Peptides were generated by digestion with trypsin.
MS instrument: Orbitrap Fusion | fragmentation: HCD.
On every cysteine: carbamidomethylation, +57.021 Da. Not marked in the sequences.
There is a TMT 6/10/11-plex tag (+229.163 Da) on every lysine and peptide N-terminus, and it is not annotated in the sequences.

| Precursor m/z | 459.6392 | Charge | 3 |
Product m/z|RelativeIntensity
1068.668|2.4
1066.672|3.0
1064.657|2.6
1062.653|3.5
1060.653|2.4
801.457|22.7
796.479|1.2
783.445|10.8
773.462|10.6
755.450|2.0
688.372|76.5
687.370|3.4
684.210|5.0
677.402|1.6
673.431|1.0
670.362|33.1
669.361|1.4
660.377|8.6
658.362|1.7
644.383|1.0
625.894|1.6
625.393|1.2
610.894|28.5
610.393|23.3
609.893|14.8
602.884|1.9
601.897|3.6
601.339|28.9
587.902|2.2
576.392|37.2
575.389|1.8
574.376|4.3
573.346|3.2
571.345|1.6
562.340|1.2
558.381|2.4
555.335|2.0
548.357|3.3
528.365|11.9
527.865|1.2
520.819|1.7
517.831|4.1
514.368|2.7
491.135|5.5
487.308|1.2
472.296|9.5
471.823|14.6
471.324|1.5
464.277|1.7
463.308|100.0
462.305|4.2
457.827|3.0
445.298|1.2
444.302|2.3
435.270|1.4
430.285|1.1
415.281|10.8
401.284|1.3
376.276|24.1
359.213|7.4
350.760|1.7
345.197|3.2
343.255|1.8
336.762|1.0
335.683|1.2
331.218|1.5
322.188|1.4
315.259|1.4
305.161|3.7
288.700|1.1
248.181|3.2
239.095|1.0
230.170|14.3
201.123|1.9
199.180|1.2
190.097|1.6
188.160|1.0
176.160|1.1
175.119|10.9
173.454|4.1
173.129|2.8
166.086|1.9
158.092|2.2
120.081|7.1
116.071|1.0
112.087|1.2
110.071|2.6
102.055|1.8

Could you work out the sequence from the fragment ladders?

With m/z 459.6392 and charge 3+, the precursor has a neutral mass of 1375.896 Da.

y series, C-terminal residue first, counted from water plus a proton (19.018):
y1 175.119: +156.101 = R
y2 322.188: +147.069 = F
y3 435.270: +113.082 = L/I
y4 548.357: +113.087 = L/I
y5 677.402: +129.045 = E
Remaining mass between the last y ion and MH+: 699.50 = a gap that fits K(+229.16) + L/I, after taking off the terminal +229.16 (order open)

Combined: {699.50}ELLFR. These steps give only the mass of each gap. Each L may be isoleucine.

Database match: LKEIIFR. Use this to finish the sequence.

699.50 Da is (tmt)-LK(tmt), whose residues add up to 699.505.
Whole peptide: calculated 1375.896 Da, measured 1375.896.

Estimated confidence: 90%
Next best: LKELLFR (prob. 10%)
Labelled peaks (first sequence):
ion	m/z
y1 +R	175.119
y2 +F	322.188
y3 +I	435.270
y4 +I	548.357
y5 +E	677.402
y6^2+ +K	517.831
b1 +L	343.255
b2^2+ +K	350.760
b3^2+ +E	415.281
b4^2+ +I	471.823
b5^2+ +I	528.365
b6^2+ +F	601.897
y1-NH3	158.092
y2-NH3	305.161
y5-NH3	660.377
b4-NH3^2+	463.308
a1	315.259
Imm-E	102.055
Imm-R-NH3	112.087
Imm-F	120.081
intact tag	230.170